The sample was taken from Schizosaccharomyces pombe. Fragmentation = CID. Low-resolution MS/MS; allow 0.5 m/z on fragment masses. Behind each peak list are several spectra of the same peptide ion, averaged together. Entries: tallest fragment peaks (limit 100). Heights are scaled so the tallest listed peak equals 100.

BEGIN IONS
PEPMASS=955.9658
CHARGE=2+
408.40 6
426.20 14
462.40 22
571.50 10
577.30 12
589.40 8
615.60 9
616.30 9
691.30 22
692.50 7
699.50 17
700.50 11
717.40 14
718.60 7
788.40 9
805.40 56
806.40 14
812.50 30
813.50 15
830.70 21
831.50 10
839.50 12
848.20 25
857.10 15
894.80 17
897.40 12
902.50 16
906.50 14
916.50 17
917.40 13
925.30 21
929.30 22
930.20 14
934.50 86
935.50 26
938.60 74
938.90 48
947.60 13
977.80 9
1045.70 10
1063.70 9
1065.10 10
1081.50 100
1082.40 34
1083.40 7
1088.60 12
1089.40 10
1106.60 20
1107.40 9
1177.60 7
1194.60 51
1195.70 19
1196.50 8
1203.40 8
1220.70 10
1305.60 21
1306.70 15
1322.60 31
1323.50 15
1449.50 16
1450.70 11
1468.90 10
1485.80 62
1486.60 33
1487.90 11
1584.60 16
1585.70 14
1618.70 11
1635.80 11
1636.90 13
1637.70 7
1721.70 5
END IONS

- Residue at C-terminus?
  R, arginine.

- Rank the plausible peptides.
  TPQVYQLFENNDSVTR
Assignment confidence: confident

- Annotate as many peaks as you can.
  408.40 (b4-18), 426.20 (b4), 462.40 (y4), 571.50 (b5-18), 577.30 (y5), 589.40 (b5), 691.30 (y6), 699.50 (b6-18), 717.40 (b6), 718.60 (b6 iso1), 788.40 (y7-17), 805.40 (y7), 806.40 (y7 iso1), 812.50 (b7-18), 830.70 (b7), 857.10 (y14^2), 916.50 (y8-18), 917.40 (y8-18 iso1), 934.50 (y8), 935.50 (y8 iso1), 1081.50 (y9), 1082.40 (y9 iso1), 1088.60 (b9-18), 1089.40 (b9-18 iso1), 1106.60 (b9), 1107.40 (b9 iso1), 1177.60 (y10-17), 1194.60 (y10), 1195.70 (y10 iso1), 1203.40 (b10-17), 1220.70 (b10), 1305.60 (y11-17), 1306.70 (y11-17 iso1), 1322.60 (y11), 1323.50 (y11 iso1), 1449.50 (b12), 1450.70 (b12 iso1), 1485.80 (y12), 1584.60 (y13), 1585.70 (y13 iso1), 1618.70 (b14-17), 1635.80 (b14), 1636.90 (b14 iso1)

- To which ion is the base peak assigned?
  The ion y9 accounts for m/z 1081.50: the last 9 residues (FENNDSVTR), charge 1+.

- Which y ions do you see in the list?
  y4, y5, y6, y7, y8, y9, y10, y11, y12, y13 and y14.

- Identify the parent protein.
  Nucleoporin nup184 (nup184, Q9P7M8), residues 431 to 446.

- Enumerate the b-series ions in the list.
  b4, b5, b6, b7, b9, b10, b12 and b14.